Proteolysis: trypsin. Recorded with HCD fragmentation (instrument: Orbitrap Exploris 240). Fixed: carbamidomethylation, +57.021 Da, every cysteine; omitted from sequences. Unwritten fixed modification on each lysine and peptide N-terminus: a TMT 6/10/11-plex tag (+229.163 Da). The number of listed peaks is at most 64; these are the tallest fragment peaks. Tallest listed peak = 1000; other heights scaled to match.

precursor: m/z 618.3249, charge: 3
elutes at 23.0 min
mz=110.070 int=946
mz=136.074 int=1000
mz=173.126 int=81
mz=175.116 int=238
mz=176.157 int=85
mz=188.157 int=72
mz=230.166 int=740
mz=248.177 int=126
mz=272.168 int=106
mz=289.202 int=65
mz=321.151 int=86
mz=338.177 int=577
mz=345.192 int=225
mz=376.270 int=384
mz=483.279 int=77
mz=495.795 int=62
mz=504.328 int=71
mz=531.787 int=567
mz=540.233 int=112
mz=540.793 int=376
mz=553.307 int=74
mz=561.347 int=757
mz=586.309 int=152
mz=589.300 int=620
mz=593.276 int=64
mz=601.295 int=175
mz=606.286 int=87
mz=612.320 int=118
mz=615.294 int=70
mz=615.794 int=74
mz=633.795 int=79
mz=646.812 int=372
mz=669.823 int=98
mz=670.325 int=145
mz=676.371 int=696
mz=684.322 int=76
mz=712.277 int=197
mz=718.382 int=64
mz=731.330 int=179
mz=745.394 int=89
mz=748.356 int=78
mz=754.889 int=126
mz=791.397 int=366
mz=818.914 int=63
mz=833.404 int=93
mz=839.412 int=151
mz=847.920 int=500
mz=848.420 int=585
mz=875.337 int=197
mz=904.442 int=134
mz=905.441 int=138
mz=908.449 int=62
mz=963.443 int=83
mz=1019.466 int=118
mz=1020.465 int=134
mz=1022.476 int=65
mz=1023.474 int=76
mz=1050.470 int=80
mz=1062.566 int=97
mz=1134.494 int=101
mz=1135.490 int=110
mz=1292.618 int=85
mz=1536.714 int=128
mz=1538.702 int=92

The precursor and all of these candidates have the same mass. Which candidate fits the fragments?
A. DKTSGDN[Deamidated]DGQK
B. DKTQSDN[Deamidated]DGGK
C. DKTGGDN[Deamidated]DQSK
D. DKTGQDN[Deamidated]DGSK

A fits best. Totals of matched b and y ions: 14 for A, 4 for B, 4 for C and 4 for D.

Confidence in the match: 99%
Assigned peaks: intact tag 230.17; b1 345.19; y1 376.27; y2 504.33; b6++ 531.79; y3 561.35; b7++ 589.30; p-H2O+++ 612.32; b8++ 646.81; y4 676.37; y10++ 754.89; y5 791.40; y7 963.44; y8 1050.47; b6 1062.57; y9-NH3 1134.49; y9-NH3 iso1 1135.49; b8 1292.62